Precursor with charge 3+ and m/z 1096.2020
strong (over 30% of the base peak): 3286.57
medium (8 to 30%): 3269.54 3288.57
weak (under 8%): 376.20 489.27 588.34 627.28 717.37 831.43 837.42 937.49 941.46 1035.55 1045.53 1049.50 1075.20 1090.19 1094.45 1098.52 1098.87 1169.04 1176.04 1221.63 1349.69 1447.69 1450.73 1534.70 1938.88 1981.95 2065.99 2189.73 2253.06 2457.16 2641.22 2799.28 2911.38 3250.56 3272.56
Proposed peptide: LNDHFPLVVWQTGSGTQTNM[Oxidation]NVNEVISNR - fairly confident
Mods: oxidation on M20 | Monoisotopic mass: 3285.5837 Da | Backbone bonds with an ion: 14 of 28 | Source protein: Fumarate hydratase, mitochondrial (FH, P07954) | Residues: 132-160 | Species: Homo sapiens | Residues the ladder does not order: L1-F5, P6-L7, G13-T16, Q17-T18, N19-V22, S27-R29
Identified fragments: 489.27 [y4] | 588.34 [y5] | 627.28 [b5] | 717.37 [y6] | 831.43 [y7] | 837.42 [b7] | 1035.55 [b9] | 1090.19 [precursor-H2O+++] | 1176.04 [y21++] | 1221.63 [b10] | 1349.69 [b11] | 1447.69 [b26-NH3++] | 1450.73 [b12] | 1534.70 [y13] | 1981.95 [b18] | 2911.38 [b26] | 3286.57 [precursor]

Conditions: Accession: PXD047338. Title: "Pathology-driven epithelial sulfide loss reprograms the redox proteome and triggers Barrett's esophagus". Species: Homo sapiens. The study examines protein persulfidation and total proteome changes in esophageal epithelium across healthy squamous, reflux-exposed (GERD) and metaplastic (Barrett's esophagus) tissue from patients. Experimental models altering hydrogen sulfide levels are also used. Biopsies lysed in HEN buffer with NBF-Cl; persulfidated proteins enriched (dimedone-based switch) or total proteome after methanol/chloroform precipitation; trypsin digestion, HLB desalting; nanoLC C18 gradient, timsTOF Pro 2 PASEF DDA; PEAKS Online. Sample details: material: esophageal biopsy. The proteins were cleaved with trypsin. Acquired on timsTOF Pro 2.